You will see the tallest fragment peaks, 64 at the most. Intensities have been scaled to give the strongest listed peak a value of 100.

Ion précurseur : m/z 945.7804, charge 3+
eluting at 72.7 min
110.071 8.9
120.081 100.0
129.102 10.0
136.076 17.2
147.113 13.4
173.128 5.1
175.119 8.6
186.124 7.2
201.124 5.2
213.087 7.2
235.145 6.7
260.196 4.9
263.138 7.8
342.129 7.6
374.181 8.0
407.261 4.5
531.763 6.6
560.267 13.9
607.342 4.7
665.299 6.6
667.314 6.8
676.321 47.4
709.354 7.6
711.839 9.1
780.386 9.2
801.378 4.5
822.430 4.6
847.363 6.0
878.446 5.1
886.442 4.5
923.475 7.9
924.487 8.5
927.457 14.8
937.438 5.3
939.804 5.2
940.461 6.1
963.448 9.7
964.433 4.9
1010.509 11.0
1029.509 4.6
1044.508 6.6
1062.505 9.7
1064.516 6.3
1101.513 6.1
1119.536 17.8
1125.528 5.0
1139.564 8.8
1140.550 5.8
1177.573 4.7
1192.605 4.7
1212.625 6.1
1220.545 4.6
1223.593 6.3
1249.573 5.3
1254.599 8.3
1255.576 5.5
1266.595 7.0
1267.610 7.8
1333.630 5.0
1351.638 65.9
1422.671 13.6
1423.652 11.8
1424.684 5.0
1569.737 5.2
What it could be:
* YVAEQDASVVGFFAPDESTSQAEFLK (prob. 0.99)
Formula: C128H187N29O44
Calculated mass: 2834.3287 Da
Explained intensity: 67%
Cleavages seen: 16 of 25
Precursor neutral mass: 2834.319 Da
Stretches of unproven order: Y1-V2, A3-V9, S20-Q21, A22-E23
Labelled peaks: F immonium (120.081), y1-H2O (129.102), Y immonium (136.076), y1 (147.113), internal PD (213.087), a2 (235.145), y2 (260.196), b2 (263.138), internal PDE (342.129), y3 (407.261), y5 (607.342), y12-H2O^2 (667.314), y12^2 (676.321), y13^2 (711.839), y7 (822.430), y8 (923.475), y8 isotope (924.487), b9 (963.448), y9 (1010.509), b10-H2O (1044.508), b10 (1062.505), b11-H2O (1101.513), b11 (1119.536), y10 (1139.564), b12-NH3 (1249.573), y11 (1254.599), b12 (1266.595), y12-H2O (1333.630), y12 (1351.638), y13 (1422.671), y14 (1569.737)

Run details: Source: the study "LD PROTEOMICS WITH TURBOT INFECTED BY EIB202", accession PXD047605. Sample origin: Scophthalmus maximus. Turbot were injected intraperitoneally with PBS, live Edwardsiella piscicida EIB202, or inactivated EIB202 to test how immune stimulation changes the liver lipid droplet proteome. Liver lipid droplets were isolated 48 hours after injection and analysed by label-free quantitative proteomics. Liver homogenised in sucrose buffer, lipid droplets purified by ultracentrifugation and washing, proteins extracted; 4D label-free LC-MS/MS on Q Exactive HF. Experimental condition: material: liver lipid droplets; time: 48 hours post-injection; treatment: PBS injection (control). Proteins were proteolysed with trypsin. MS2 spectra: HCD, acquired on Q Exactive HF.